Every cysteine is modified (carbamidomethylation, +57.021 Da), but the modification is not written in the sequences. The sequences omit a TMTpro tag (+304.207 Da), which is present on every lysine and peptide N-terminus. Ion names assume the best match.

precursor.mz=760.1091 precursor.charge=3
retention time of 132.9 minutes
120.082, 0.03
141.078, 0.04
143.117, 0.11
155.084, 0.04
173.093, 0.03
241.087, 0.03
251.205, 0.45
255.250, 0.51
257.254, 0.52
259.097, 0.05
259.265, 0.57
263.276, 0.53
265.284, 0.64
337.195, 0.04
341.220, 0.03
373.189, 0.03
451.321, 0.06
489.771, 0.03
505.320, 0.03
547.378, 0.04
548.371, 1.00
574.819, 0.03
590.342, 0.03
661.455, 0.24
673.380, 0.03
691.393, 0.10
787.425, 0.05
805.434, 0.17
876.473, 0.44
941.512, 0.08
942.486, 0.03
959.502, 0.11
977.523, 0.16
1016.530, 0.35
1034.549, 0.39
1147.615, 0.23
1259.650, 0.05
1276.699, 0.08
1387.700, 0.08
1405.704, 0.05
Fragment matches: [(451.321, "y1"), (548.371, "y2"), (661.455, "y3"), (590.342, "b3"), (691.393, "b4"), (805.434, "b5"), (876.473, "b6"), (977.523, "b7"), (1034.549, "b8"), (1147.615, "b9"), (1405.704, "b11"), (673.380, "b4-H2O"), (787.425, "b5-H2O"), (959.502, "b7-H2O"), (1016.530, "b8-H2O"), (1259.650, "b10-NH3"), (1387.700, "b11-H2O"), (173.093, "internal AT")]
Candidate: VEGTNATGIEEIVIPK (99%)
Modified residues: only the fixed ones; Chemical formula: C89[13C]14H174N20[15N]4O32; Precursor mass error: -1.0 ppm; Intensity explained: 48%; Bond coverage: 11 of 15; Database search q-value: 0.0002; Protein match: Small ribosomal subunit protein mS39 (Ptcd3, A0A8C2LV87); Position in protein: 46-61; Protein's organism: Cricetulus griseus; Precursor neutral mass: 2277.305 Da

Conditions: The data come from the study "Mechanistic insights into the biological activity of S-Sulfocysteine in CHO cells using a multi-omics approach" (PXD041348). The sample comes from Cricetulus griseus. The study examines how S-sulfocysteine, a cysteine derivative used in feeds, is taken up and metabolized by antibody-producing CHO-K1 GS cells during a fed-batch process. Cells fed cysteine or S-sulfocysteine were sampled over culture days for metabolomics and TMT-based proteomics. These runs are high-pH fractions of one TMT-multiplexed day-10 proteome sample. Digestion protease: trypsin. The peptides were measured on timsTOF Pro.